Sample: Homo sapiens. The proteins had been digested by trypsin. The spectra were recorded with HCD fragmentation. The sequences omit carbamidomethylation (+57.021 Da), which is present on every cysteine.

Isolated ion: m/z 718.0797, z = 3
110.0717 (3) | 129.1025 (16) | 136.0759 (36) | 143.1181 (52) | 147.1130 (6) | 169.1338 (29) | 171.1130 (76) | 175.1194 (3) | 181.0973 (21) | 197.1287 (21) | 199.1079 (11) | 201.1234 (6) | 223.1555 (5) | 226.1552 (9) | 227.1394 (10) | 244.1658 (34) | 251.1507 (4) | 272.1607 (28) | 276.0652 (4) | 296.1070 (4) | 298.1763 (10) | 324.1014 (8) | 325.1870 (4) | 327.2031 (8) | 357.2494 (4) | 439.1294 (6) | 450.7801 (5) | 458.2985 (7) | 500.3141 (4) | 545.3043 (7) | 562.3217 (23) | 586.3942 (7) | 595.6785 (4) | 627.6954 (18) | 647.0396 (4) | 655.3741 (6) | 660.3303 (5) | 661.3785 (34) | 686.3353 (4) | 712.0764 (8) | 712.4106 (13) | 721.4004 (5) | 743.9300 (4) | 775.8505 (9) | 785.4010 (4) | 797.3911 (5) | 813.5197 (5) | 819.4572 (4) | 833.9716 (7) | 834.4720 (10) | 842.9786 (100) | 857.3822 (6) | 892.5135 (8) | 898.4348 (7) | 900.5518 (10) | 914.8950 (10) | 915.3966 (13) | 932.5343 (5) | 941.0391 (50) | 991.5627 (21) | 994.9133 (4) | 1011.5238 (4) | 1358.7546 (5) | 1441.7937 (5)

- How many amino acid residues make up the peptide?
  Number of residues: 20.

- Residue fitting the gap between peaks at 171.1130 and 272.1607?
  A difference of 101.0477 is observed; it matches threonine (T), residue mass 101.0477.

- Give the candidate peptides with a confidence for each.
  {"AVTPVPTKTEEVSNLKTLPK": "almost certain"}

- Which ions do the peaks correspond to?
  y1-H2O (129.10), a2 (143.12), y1 (147.11), int PV-CO (169.13), b2 (171.11), int TP-H2O (181.10), int PV (197.13), int TP (199.11), int VT (201.12), y2-H2O (226.16), y2-NH3 (227.14), y2 (244.17), b3 (272.16), int VTP (298.18), int PTK (327.20), y3 (357.25), y8²⁺ (450.78), y4 (458.30), y9²⁺ (500.31), y5 (586.39), y17³⁺ (627.70), y18³⁺ (661.38), int PTKTEE (686.34), p-H2O³⁺ (712.08), p-NH3³⁺ (712.41), y13²⁺ (743.93), y7 (813.52), y15-H2O²⁺ (833.97), y15-NH3²⁺ (834.47), y15²⁺ (842.98), y16²⁺ (892.51), y8 (900.55), y17-NH3²⁺ (932.53), y17²⁺ (941.04), y18²⁺ (991.56), y12 (1358.75)
Probable co-eluting peptide: YCDYCDTYLTHDSPSVR, charge 3, m/z 717.96; its peaks: y1 (175.12), b2 (324.10), b3 (439.13), y5 (545.30), y6 (660.33), y7 (797.39), y8 (898.43), y9 (1011.52)